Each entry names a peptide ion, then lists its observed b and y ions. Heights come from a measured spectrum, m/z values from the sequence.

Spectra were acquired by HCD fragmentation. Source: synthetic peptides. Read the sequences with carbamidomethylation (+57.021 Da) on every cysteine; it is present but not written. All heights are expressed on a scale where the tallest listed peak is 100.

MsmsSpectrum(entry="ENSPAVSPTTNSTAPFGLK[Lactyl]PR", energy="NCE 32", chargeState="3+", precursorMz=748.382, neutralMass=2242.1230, masses=[175.12, 244.09, 272.17, 331.12, 443.76, 472.29, 499.21, 573.32, 598.28, 630.34, 642.39, 782.37, 789.46, 883.42, 886.51, 957.01, 957.55, 986.49, 1058.60, 1145.63, 1360.72], heights=[38, 21, 57, 10, 25, 10, 8, 1, 7, 1, 18, 2, 28, 9, 100, 4, 19, 2, 3, 19, 4], assignment=["y1", "b2", "y2", "b3", "y7^2", "y3", "b5", "y10^2", "b6", "y11^2", "y5", "b8", "y6", "b9", "y7", "y18^2", "y8", "b19^2", "y9", "y10", "y12"])

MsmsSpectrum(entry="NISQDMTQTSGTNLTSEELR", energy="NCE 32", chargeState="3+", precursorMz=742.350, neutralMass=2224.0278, masses=[175.12, 228.13, 288.20, 315.17, 317.16, 417.25, 424.23, 443.22, 481.25, 531.77, 546.29, 558.25, 603.80, 633.32, 654.33, 689.29, 734.37, 790.34, 834.40, 847.45, 918.40, 961.49, 1019.45, 1062.54, 1106.48, 1119.56, 1206.60, 1264.55, 1307.64, 1435.70, 1536.75], heights=[29, 82, 19, 13, 5, 14, 1, 3, 2, 2, 9, 11, 1, 49, 1, 9, 100, 8, 5, 28, 4, 27, 5, 7, 1, 24, 18, 1, 12, 2, 1], assignment=["y1", "b2", "y2", "b3", "y5^2", "y3", "y7^2", "b4", "y8^2", "y9^2", "y4", "b5", "y11^2", "y5", "y12^2", "b6", "y6", "b7", "y15^2", "y7", "b8", "y8", "b9", "y9", "b10", "y10", "y11", "b12", "y12", "y13", "y14"])

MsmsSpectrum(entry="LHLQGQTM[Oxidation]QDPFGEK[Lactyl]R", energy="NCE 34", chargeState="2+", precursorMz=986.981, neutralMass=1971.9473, masses=[175.12, 251.15, 364.23, 375.24, 492.29, 561.30, 805.42, 920.45, 1168.54, 1481.67], heights=[34, 100, 36, 18, 6, 10, 70, 7, 8, 5], assignment=["y1", "b2", "b3", "y2", "b4", "y4", "y6", "y7", "b10", "y12"])

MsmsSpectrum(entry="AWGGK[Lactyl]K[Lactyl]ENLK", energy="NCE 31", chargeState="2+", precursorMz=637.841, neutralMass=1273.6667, masses=[147.11, 258.12, 260.20, 352.20, 372.17, 374.24, 451.22, 452.26, 480.77, 503.28, 508.25, 509.28, 564.79, 572.28, 602.32, 703.40, 772.40, 901.44, 903.51, 960.54, 1015.48, 1017.56, 1128.57, 1203.64], heights=[14, 47, 6, 1, 2, 15, 1, 7, 3, 15, 1, 4, 1, 2, 8, 23, 1, 1, 7, 17, 1, 100, 1, 1], assignment=["y1", "b2", "y2", "y5^2", "b4", "y3", "b7^2", "y6^2", "y7^2", "y4", "b8^2", "y8^2", "b9^2", "b5", "y9^2", "y5", "b6", "b7", "y6", "y7", "b8", "y8", "b9", "y9"])